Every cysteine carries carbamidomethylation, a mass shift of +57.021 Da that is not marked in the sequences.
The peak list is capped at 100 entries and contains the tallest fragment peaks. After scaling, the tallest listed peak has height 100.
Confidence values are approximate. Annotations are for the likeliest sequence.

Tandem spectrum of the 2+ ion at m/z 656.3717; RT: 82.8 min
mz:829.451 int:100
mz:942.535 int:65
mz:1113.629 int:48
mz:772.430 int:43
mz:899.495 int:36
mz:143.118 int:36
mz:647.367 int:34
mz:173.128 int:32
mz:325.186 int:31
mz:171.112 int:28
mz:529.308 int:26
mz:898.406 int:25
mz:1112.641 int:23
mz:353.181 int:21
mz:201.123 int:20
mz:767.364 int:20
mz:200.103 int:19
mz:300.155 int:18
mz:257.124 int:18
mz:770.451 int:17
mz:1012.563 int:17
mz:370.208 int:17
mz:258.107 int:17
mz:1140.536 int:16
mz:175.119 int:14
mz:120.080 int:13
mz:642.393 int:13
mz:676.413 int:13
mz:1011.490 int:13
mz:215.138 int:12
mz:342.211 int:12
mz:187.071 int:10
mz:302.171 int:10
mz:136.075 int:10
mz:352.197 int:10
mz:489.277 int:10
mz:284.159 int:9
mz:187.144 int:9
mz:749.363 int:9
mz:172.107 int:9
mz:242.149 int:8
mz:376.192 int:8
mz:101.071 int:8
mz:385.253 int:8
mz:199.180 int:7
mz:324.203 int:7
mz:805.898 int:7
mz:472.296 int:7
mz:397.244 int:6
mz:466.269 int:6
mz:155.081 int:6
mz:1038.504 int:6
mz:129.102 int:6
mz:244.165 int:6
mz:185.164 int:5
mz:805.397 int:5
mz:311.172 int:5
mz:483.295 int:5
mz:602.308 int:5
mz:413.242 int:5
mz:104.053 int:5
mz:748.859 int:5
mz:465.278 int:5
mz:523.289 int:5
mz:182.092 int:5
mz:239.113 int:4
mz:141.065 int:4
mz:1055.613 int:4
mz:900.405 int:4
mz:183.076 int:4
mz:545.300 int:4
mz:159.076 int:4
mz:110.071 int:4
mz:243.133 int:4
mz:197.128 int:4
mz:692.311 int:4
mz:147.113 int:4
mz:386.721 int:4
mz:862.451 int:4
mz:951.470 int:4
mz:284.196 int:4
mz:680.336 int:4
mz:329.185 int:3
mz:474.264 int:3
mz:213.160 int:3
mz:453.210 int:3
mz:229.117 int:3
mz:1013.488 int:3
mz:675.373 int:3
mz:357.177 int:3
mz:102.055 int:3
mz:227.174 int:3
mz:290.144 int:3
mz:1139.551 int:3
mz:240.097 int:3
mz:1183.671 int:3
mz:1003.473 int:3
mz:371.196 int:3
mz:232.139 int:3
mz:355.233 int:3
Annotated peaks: 175.119 [y(1)], 232.139 [y(2)], 376.192 [y(4)], 489.277 [y(5)], 675.373 [y(7)], 772.430 [y(8)], 386.721 [y(8)^2], 829.451 [y(9)], 942.535 [y(10)], 1055.613 [y(11)], 1112.641 [y(12)], 1183.671 [y(13)], 200.103 [b(2)], 257.124 [b(3)], 370.208 [b(4)], 483.295 [b(5)], 329.185 [y(7)-H2O^2], 182.092 [b(2)-H2O], 183.076 [b(2)-NH3], 239.113 [b(3)-H2O], 240.097 [b(3)-NH3], 352.197 [b(4)-H2O], 353.181 [b(4)-NH3], 465.278 [b(5)-H2O], 466.269 [b(5)-NH3], 523.289 [b(6)-NH3], 101.071 [a(1)], 172.107 [a(2)], 342.211 [a(4)], 647.367 [prec-H2O^2], 242.149 [internal AGI], 284.159 [internal PSV], 284.196 [internal GIL], 355.233 [internal AGIL], 397.244 [internal PSVL]
Peptide: QAGILGPSVLGSGR
Confidence: confident, 99%
Explained intensity: 42%; Backbone bonds with an ion: 11 of 13; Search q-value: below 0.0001; Observed mass: 1310.729 Da

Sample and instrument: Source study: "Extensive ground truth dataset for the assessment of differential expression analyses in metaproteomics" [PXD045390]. The digest was prepared with trypsin. Fragment spectra were generated by HCD and measured on Orbitrap Exploris 480.